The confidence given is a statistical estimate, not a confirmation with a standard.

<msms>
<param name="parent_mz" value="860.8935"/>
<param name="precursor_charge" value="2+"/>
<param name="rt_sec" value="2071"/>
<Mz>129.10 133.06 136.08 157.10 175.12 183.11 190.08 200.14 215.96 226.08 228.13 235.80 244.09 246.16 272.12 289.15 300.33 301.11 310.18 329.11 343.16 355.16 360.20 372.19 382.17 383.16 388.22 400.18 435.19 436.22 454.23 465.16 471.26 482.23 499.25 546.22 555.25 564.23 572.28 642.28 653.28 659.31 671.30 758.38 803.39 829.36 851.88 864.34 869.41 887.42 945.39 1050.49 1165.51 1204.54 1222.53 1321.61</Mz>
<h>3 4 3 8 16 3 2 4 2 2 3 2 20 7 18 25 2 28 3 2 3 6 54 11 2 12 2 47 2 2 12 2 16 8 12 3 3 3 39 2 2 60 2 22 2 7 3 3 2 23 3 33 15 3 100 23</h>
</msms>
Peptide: VGDQVGDYEVSPDGQR (firm, 99%)
Chemical formula: C71H109N21O29 | Precursor mass error: +1.4 ppm | Backbone bonds with an ion: 12 of 15 | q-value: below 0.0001 | Species: Myxococcus xanthus | Precursor neutral mass: 1719.772 Da | Order not shown by the fragments: V1-G2, P12-D13, G14-Q15
Identified fragments:
129.10,a2
136.08,imm Y
157.10,b2
175.12,y1
200.14,int(QV-CO)
228.13,int(QV)
244.09,int(DQ)
272.12,b3
301.11,int(GDQ)
343.16,int(DQV)
360.20,y3
372.19,a4
382.17,b4-H2O
383.16,b4-NH3
400.18,b4
435.19,int(VGDY)
465.16,int(GDYE)
471.26,a5
482.23,b5-NH3
499.25,b5
555.25,y5-NH3
572.28,y5
642.28,y6-NH3
653.28,b7-H2O
659.31,y6
671.30,b7
758.38,y7
851.88,precursor-H2O²⁺
869.41,y8-H2O
887.42,y8
945.39,b9-H2O
1050.49,y9
1165.51,y10
1222.53,y11
1321.61,y12

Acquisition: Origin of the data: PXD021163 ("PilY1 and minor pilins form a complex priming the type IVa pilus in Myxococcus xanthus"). Sample source (organism): Myxococcus xanthus DK 1622. Peptides were generated by digestion with trypsin. The data come from Q Exactive.